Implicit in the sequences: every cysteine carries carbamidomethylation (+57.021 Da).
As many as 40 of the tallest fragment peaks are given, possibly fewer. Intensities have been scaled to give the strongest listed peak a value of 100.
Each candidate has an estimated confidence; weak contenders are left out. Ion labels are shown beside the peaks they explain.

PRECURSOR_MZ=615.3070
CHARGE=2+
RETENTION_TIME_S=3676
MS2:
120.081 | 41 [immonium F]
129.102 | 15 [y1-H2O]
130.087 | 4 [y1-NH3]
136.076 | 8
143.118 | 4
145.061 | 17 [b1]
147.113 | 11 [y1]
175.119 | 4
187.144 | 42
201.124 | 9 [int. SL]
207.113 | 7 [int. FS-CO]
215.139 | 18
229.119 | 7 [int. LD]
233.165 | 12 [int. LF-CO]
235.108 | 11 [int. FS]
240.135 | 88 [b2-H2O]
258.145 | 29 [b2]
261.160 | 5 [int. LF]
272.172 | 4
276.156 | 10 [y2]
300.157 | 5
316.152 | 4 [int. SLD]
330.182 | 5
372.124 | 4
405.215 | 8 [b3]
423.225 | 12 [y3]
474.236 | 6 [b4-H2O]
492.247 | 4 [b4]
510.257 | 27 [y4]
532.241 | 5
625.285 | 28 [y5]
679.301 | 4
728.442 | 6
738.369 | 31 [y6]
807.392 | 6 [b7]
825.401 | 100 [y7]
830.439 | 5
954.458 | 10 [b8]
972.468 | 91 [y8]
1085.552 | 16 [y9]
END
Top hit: [Carbamyl]-TLFSLDSFEK
Estimated probability: 0.90
Next best: nothing close
Molecular formula: C56H84N12O19
Calculated mass: 1228.5976 Da
Matched intensity: 84%
Cleavages seen: 9 of 9
Neutral mass: 1228.599 Da

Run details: Organism: Arabidopsis thaliana. Recorded for this sample: material: whole seedlings; time: 11 days old. The digest was prepared with trypsin. Run on Orbitrap Fusion Lumos, fragmented with HCD.